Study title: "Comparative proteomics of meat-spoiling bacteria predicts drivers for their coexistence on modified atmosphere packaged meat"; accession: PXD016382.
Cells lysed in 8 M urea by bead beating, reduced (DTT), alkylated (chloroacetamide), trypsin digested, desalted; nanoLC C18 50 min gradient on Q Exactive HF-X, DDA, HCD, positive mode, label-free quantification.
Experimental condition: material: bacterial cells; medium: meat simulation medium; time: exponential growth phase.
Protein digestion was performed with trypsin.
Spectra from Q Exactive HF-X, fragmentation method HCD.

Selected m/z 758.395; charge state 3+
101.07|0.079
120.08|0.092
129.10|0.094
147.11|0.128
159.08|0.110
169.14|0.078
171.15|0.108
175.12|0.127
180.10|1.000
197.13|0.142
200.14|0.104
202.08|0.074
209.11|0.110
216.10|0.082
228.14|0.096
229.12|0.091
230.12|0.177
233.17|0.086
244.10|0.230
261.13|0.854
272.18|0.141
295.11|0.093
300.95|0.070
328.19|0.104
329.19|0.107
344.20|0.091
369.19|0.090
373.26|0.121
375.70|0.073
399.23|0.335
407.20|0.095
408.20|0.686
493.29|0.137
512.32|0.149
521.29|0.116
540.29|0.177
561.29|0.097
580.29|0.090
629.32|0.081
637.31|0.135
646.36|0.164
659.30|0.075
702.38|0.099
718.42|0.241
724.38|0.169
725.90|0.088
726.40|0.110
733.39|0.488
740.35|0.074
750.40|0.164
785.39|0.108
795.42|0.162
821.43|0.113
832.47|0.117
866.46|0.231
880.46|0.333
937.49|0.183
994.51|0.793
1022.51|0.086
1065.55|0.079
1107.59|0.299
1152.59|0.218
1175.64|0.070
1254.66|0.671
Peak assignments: 147.11 is y1 | 407.20 is y3 | 724.38 is y6 | 795.42 is y7 | 866.46 is y8 | 937.49 is y9 | 1065.55 is y10 | 1152.59 is y11 | 209.11 is b2 | 580.29 is b6 | 637.31 is b7 | 750.40 is b8 | 375.70 is b8^2 | 821.43 is b9 | 1022.51 is b11 | 561.29 is b12^2 | 129.10 is y1-H2O | 101.07 is Q immonium | 120.08 is F immonium
Likeliest peptide: AHASNVGIASNVSQAAAGFLMEK - 0.99
Mods: none
Formula: C97H157N29O32S
Calculated monoisotopic mass: 2272.1270 Da
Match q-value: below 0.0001
Source protein: Phosphoglycerate kinase (pgk, A0AB35G0F9)
Protein's organism: Leuconostoc gelidum
Observed mass: 2272.163 Da
Order not shown by the fragments: A1-H2, A3-V6, S10-N11, G18-L20, M21-E22
Probably co-isolated: IM(ox)FINFSSADVVR, 2+, precursor 757.90. Ions: 175.12 is y1 | 261.13 is b2 | 408.20 is b3 | 521.29 is b4 | 646.36 is y6 | 733.39 is y7 | 880.46 is y8 | 994.51 is y9 | 1107.59 is y10 | 1254.66 is y11